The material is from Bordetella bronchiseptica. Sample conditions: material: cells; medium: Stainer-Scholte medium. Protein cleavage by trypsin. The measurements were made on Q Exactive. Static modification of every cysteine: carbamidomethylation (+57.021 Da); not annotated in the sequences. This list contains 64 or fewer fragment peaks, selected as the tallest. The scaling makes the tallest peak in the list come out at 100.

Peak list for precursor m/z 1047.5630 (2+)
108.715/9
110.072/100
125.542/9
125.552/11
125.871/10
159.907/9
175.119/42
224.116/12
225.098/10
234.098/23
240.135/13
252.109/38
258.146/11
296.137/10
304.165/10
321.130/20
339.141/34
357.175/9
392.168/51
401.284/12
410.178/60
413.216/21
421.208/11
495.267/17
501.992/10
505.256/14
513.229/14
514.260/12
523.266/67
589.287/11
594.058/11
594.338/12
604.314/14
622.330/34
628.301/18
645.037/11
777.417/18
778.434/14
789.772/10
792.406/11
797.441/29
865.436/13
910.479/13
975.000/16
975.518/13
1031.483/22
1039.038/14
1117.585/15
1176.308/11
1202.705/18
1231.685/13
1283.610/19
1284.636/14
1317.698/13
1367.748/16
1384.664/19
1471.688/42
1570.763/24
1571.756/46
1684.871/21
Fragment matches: {"413.216": "y3", "514.260": "y4", "628.301": "y5", "1317.698": "y12", "975.518": "y17(2+)", "258.146": "b3", "421.208": "b4", "777.417": "b7", "1367.748": "b13", "910.479": "y16-NH3(2+)", "240.135": "b3-H2O", "1039.038": "prec-NH3(2+)", "110.072": "immonium H"}
ID: GSLYVTRPSLGVHVNTHEK
Confidence: 0.90
Modified residues: none
Elemental formula: C92H148N28O28
Mass error: +4.6 ppm
Share of listed intensity explained: 22%
Bond coverage: 8 of 18
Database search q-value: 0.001
Source protein: Oxidoreductase, zinc-binding dehydrogenase family protein (L490_1684, A0ABR4RC51)
Protein positions: 260-278